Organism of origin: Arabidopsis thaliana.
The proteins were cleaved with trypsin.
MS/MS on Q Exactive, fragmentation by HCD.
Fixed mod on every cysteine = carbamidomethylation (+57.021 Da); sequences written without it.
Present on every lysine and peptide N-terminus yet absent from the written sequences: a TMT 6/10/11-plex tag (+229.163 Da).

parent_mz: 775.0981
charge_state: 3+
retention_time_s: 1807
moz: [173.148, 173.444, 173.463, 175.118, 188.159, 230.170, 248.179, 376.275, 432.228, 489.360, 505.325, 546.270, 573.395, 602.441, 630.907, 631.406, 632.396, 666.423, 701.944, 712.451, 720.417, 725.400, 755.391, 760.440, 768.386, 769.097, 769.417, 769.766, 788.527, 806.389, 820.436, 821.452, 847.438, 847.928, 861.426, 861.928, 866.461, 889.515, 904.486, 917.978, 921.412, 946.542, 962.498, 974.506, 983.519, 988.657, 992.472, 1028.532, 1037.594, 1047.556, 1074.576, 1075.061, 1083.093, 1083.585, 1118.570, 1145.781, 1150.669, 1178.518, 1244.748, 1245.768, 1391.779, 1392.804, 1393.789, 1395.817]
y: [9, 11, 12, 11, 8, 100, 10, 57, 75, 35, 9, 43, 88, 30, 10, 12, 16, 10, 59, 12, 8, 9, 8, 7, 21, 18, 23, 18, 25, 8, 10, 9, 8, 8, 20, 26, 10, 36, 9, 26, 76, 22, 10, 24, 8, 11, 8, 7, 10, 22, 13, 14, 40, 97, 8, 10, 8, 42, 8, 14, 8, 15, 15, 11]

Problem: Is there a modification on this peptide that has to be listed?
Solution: No, none.

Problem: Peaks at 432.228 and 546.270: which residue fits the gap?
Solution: The gap is 114.042, which matches asparagine (N), residue mass 114.043.

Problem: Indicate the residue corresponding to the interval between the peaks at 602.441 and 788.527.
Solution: Gap 186.086: tryptophan (W), residue mass 186.079.

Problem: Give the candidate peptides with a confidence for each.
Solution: SDNPYDAADKWLLK, almost certain

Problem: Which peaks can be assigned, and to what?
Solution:
376.275: y1
489.360: y2
602.441: y3
788.527: y4
1145.781: y5
573.395: y5^2
630.907: y6^2
666.423: y7^2
701.944: y8^2
889.515: y11^2
946.542: y12^2
432.228: b2
546.270: b3
806.389: b5
921.412: b6
1178.518: b9
768.386: b10^2
861.426: b11^2
917.978: b12^2
974.506: b13^2
769.097: prec-H2O^3
769.417: prec-NH3^3
230.170: cleaved tag
631.406: y6^2+i
861.928: b11^2+i